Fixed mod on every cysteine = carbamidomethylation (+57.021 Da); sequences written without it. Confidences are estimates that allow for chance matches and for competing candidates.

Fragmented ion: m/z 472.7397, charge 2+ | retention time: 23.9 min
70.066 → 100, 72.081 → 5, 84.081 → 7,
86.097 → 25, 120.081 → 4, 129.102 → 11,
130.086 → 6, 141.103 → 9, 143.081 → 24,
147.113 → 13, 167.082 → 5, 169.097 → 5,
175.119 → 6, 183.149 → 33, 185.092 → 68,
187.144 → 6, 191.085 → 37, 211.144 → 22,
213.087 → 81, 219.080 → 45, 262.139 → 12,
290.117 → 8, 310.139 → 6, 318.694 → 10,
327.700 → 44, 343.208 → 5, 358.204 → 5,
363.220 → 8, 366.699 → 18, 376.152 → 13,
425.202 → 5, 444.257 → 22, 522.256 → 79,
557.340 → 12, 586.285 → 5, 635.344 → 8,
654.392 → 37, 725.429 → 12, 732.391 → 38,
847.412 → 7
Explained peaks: y1 (147.113), y2 (262.139), y3 (425.202), y4 (522.256), y5 (635.344), y6 (732.391), y6^2+ (366.699), y7 (847.412), b2 (213.087), b3 (310.139), y1-H2O (129.102), y1-NH3 (130.086), a2 (185.092), internal-PL-CO (183.149), internal-PL (211.144), internal-PYD (376.152), internal-PLPYD (586.285), imm. P (70.066), imm. K-NH3 (84.081), imm. L/I (86.097)
Sequence: PDPLPYDK, probability 99%
Modified residues: none; Chemical formula: C44H65N9O14; Calculated monoisotopic mass: 943.4651 Da; Precursor mass error: -0.3 ppm; Explained intensity: 64%; Bonds covered: 7 of 7; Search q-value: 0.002; Source protein: Aconitate hydratase, mitochondrial (PSYICH_LOCUS15597, A0A9P0GMS2); Protein positions: 46-53; Observed mass: 943.465 Da; Peptide ends: one end was not made by the enzyme; Residues whose order the peaks leave open: none

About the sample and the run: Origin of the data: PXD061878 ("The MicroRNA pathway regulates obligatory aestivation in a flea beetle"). Sample organism: Psylliodes chrysocephalus. Peptides were generated by digestion with trypsin. Setup: Q Exactive, HCD.